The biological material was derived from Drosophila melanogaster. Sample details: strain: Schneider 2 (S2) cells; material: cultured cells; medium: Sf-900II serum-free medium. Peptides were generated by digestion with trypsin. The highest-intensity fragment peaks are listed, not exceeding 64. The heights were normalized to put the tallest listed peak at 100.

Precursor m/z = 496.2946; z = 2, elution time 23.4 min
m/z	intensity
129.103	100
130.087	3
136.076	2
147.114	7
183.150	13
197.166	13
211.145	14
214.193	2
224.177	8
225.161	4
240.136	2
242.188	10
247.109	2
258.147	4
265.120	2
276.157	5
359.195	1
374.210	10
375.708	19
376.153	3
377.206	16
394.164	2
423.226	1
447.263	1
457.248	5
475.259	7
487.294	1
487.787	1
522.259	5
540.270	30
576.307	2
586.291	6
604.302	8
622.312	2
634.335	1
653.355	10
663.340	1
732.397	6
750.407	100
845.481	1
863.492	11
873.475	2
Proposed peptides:
1. KLPIYTEK - 99%
Modified residues: none
Formula: C47H78N10O13
Theoretical neutral mass: 990.5750 Da
Error: -0.3 ppm
Intensity explained: 92%
Backbone bonds with an ion: 7 of 7
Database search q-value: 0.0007
Precursor neutral mass: 990.575 Da
Stretches of unproven order: none
Ion assignments:
129.103 → y1-H2O
130.087 → y1-NH3
136.076 → imm. Y
147.114 → y1
183.150 → int(LP-CO)
211.145 → int(LP)
214.193 → a2
224.177 → b2-H2O
225.161 → b2-NH3
242.188 → b2
247.109 → int(YT-H2O)
258.147 → y2-H2O
265.120 → int(YT)
276.157 → y2
359.195 → y3-H2O
374.210 → int(PIY)
375.708 → y6++
376.153 → int(YTE-H2O)
377.206 → y3
394.164 → int(YTE)
475.259 → int(PIYT)
487.294 → parent-H2O++
487.787 → parent-NH3++
522.259 → y4-H2O
540.270 → y4
604.302 → int(PIYTE)
653.355 → y5
732.397 → y6-H2O
750.407 → y6
845.481 → b7
863.492 → y7